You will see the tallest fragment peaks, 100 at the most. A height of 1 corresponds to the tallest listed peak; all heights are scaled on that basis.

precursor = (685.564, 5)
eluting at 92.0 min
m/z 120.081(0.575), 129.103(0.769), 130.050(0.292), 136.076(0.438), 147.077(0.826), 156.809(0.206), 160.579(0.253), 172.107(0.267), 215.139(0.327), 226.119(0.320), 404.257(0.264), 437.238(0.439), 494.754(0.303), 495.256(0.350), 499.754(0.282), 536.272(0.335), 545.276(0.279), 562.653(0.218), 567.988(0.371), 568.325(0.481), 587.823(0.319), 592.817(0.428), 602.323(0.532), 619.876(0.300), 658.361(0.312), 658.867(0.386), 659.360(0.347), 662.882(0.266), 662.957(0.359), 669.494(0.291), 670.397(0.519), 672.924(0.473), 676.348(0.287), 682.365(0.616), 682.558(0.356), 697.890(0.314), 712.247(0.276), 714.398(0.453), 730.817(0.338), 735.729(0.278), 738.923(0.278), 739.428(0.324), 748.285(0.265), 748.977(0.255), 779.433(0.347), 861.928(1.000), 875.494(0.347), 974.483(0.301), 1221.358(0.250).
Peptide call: DLRHLEHSTIIYEDPQHTPLLRLAWNKQ
Chance of being right: 90%
PTMs: none | Calculated mass: 3422.7848 Da | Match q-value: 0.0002 | Precursor neutral mass: 3422.784 Da | Order not shown by the fragments: D1-S8, Y12-D14, P15-Q16, P19-K27
Explained peaks:
m/z 130.050: y(1)-NH3
m/z 136.076: imm Y
m/z 147.077: y(1)
m/z 494.754: b(8)²⁺
m/z 495.256: b(8)²⁺ isotope
m/z 536.272: b(9)-H2O²⁺
m/z 545.276: b(9)²⁺
m/z 567.988: y(14)³⁺
m/z 568.325: y(14)³⁺ isotope
m/z 592.817: b(10)-H2O²⁺
m/z 619.876: y(10)²⁺
m/z 658.361: b(11)²⁺
m/z 658.867: b(11)²⁺ isotope
m/z 670.397: y(11)²⁺
m/z 738.923: y(12)²⁺
m/z 739.428: y(12)²⁺ isotope
m/z 861.928: b(14)²⁺
m/z 974.483: b(16)²⁺

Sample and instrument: Sample origin: Trichoplusia ni. Cleavage enzyme: Asp-N. Mass spectrometer Orbitrap Exploris 480, fragmentation HCD.